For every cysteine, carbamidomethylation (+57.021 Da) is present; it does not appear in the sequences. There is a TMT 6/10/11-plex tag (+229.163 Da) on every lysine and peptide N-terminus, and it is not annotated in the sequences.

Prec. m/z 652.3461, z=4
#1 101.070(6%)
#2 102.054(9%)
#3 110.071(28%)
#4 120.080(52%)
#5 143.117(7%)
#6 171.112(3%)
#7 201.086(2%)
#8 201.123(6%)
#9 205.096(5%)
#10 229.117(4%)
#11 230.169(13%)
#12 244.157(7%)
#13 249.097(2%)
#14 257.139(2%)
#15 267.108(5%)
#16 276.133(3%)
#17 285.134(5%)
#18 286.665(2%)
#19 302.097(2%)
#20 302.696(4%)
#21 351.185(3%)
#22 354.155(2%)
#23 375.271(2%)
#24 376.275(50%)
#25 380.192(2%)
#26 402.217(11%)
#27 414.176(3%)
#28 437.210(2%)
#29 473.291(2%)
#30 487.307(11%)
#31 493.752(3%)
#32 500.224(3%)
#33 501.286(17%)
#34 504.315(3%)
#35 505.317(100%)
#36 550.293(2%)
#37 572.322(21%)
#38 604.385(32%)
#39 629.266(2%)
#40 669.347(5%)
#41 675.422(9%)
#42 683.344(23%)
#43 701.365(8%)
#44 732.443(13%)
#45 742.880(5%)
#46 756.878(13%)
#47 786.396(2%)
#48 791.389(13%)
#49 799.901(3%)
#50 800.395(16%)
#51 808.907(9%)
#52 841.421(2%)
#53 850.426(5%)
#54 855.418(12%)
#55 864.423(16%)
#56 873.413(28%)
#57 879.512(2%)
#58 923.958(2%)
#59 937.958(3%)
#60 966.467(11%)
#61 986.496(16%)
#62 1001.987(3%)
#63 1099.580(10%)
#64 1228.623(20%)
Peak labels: 376.275 is y1, 505.317 is y2, 604.385 is y3, 302.696 is y3^2, 675.422 is y4, 732.443 is y5, 879.512 is y6, 402.217 is b2, 501.286 is b3, 572.322 is b4, 701.365 is b5, 873.413 is b7, 986.496 is b8, 1099.580 is b9, 1228.623 is b10, 683.344 is b11^2, 756.878 is b12^2, 800.395 is b13^2, 864.423 is b14^2, 937.958 is b15^2, 966.467 is b16^2, 1001.987 is b17^2, 487.307 is y2-H2O, 244.157 is y2-H2O^2, 791.389 is b13-H2O^2, 473.291 is a3, 143.117 is int. VA-CO, 171.112 is int. VA, 201.086 is int. AE, 201.123 is int. DL-CO, 205.096 is int. FG, 229.117 is int. DL, 249.097 is int. EH-H2O, 257.139 is int. HF-CO, 267.108 is int. EH, 276.133 is int. QF, 285.134 is int. HF, 302.097 is int. EGD, 380.192 is int. IEH, 414.176 is int. EHF, 500.224 is int. HFSQ, 101.070 is Q immonium, 102.054 is E immonium, 110.071 is H immonium, 120.080 is F immonium, 230.169 is whole tag
Possible sequences:
#1 GDVAEGDLIEHFSQFGAVEK	0.99
Modified residues: only the fixed ones; Calculated mass: 2605.3430 Da; Share of listed intensity explained: 90%; Cleavages seen: 17 of 19; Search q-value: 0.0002; Protein: Heterogeneous nuclear ribonucleoprotein A0 (Hnrnpa0, A0ABK0LU98); Order not fixed by the main ion series: G1-D2, G6-D7

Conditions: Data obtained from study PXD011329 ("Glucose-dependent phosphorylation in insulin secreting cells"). Sample species: Rattus norvegicus. Sample conditions: strain: INS-1E; material: cell lysate; medium: Krebs-Ringer bicarbonate HEPES buffer; extract: TiO2 phosphopeptide-enriched; multiplexed conditions: high glucose 16.7 mM and low glucose 2.5 mM at 5, 30 and 60 min. The proteins were cleaved with trypsin. Acquired on LTQ Orbitrap Elite.